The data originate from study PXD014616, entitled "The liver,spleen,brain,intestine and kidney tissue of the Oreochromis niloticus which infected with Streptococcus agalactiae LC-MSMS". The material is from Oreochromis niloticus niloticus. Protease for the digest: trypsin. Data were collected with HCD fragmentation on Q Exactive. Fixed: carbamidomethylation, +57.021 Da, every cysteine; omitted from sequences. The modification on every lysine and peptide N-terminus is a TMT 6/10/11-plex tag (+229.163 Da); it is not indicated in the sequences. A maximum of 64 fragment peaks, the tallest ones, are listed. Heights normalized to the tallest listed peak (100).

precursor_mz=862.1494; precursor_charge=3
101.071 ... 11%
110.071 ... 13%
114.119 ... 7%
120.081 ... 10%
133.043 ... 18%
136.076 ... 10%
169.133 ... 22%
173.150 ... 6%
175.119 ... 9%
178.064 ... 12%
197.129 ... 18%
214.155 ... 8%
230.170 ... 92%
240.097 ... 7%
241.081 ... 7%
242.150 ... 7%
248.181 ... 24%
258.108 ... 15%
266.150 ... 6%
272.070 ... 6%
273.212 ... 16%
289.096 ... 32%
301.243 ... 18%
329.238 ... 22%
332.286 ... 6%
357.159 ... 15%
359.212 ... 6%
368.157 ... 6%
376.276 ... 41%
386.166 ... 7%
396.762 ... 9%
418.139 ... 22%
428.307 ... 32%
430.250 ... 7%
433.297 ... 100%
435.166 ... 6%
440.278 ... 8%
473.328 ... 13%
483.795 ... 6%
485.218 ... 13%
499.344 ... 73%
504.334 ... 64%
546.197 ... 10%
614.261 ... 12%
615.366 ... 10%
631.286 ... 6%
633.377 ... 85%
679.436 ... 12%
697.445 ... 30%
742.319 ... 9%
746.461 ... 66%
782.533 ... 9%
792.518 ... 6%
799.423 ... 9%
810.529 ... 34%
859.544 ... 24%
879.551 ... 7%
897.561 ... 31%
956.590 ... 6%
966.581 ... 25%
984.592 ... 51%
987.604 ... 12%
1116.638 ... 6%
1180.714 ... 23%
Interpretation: VVAPTISSPVCQEQLIEAGK (prob. 99%)
PTMs: only the fixed ones
Elemental formula: C108[13C]8H196N26[15N]2O35S
Precursor error: -3.2 ppm
Bond coverage: 16 of 19
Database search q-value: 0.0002
Organism: Oreochromis niloticus
Measured neutral mass: 2583.426 Da
Annotated peaks:
101.071 ... 11% Q immonium
110.071 ... 13% unassigned
114.119 ... 7% unassigned
120.081 ... 10% unassigned
133.043 ... 18% C(cam) immonium
136.076 ... 10% unassigned
169.133 ... 22% internal PV-CO
173.150 ... 6% unassigned
175.119 ... 9% unassigned
178.064 ... 12% unassigned
197.129 ... 18% internal PV
214.155 ... 8% internal QL-CO
230.170 ... 92% cleaved tag
240.097 ... 7% internal QE-H2O
241.081 ... 7% unassigned
242.150 ... 7% internal QL
248.181 ... 24% unassigned
258.108 ... 15% internal QE
266.150 ... 6% unassigned
272.070 ... 6% unassigned
273.212 ... 16% unassigned
289.096 ... 32% internal CQ
301.243 ... 18% a1
329.238 ... 22% b1
332.286 ... 6% unassigned
357.159 ... 15% internal PVC
359.212 ... 6% unassigned
368.157 ... 6% internal QEQ-H2O
376.276 ... 41% y1
386.166 ... 7% internal QEQ
396.762 ... 9% unassigned
418.139 ... 22% internal CQE
428.307 ... 32% b2
430.250 ... 7% unassigned
433.297 ... 100% y2
435.166 ... 6% unassigned
440.278 ... 8% unassigned
473.328 ... 13% unassigned
483.795 ... 6% unassigned
485.218 ... 13% internal PVCQ
499.344 ... 73% b3
504.334 ... 64% y3
546.197 ... 10% internal CQEQ
614.261 ... 12% internal PVCQE
615.366 ... 10% y4-H2O
631.286 ... 6% unassigned
633.377 ... 85% y4
679.436 ... 12% b5-H2O
697.445 ... 30% b5
742.319 ... 9% internal PVCQEQ
746.461 ... 66% y5
782.533 ... 9% a6
792.518 ... 6% b6-H2O
799.423 ... 9% unassigned
810.529 ... 34% b6
859.544 ... 24% y6
879.551 ... 7% b7-H2O
897.561 ... 31% b7
956.590 ... 6% unassigned
966.581 ... 25% b8-H2O
984.592 ... 51% b8
987.604 ... 12% y7
1116.638 ... 6% y8
1180.714 ... 23% b10